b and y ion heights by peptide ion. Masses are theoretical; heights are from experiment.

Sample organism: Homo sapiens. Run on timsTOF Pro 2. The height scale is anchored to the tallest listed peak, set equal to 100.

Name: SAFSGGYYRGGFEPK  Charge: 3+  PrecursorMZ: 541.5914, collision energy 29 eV
244.166   85 [y2]
306.145   55 [b3]
477.246   45 [y8²⁺]
587.288   57 [y10²⁺]
615.799   83 [y11²⁺]
634.320   73 [y6]
659.315   100 [y12²⁺]
690.304   57 [b13²⁺]
732.849   84 [y13²⁺]
768.367   68 [y14²⁺]
790.421   52 [y7]
953.484   46 [y8]
1046.469   42 [b10]
1116.547   71 [y9]
1250.559   55 [b12]
1317.622   22 [y12]

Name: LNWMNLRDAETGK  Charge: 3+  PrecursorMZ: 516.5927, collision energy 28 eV
305.182   55 [y3]
502.262   40 [y9²⁺]
567.782   44 [y10²⁺]
620.289   56 [y6]
660.822   97 [y11²⁺]
717.843   100 [y12²⁺]
776.390   23 [y7]
889.474   38 [y8]
1003.517   41 [y9]
1134.557   50 [y10]

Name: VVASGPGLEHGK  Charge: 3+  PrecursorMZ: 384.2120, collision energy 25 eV
320.674   36 [y6²⁺]
341.193   50 [y3]
369.201   95 [y7²⁺]
397.711   64 [y8²⁺]
441.227   35 [y9²⁺]
470.236   42 [y4]
476.746   16 [y10²⁺]
583.320   29 [y5]
640.341   100 [y6]
737.394   33 [y7]
794.416   67 [y8]
881.448   60 [y9]
952.485   32 [y10]

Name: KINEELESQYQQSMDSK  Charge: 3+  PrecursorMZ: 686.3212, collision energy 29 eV
234.145   36 [y2]
348.155   48 [y6²⁺]
349.172   32 [y3]
356.229   18 [b3]
364.203   31 [b6²⁺]
412.184   26 [y7²⁺]
428.724   45 [b7²⁺]
472.240   31 [b8²⁺]
480.212   50 [y4]
485.272   22 [b4]
493.716   44 [y8²⁺]
536.269   43 [b9²⁺]
557.745   64 [y9²⁺]
567.244   70 [y5]
601.261   44 [y10²⁺]
614.314   44 [b5]
617.801   29 [b10²⁺]
665.783   41 [y11²⁺]
681.830   34 [b11²⁺]
695.303   83 [y6]
722.325   44 [y12²⁺]
727.398   52 [b6]
745.860   45 [b12²⁺]
789.376   44 [b13²⁺]
823.361   100 [y7]
854.896   27 [b14²⁺]
856.441   95 [b7]
912.409   26 [b15²⁺]
943.473   37 [b8]
964.931   46 [y16²⁺]
986.425   85 [y8]
1071.532   39 [b9]
1114.483   27 [y9]
1201.515   19 [y10]
1234.595   22 [b10]
1362.654   17 [b11]
1572.685   9 [y13]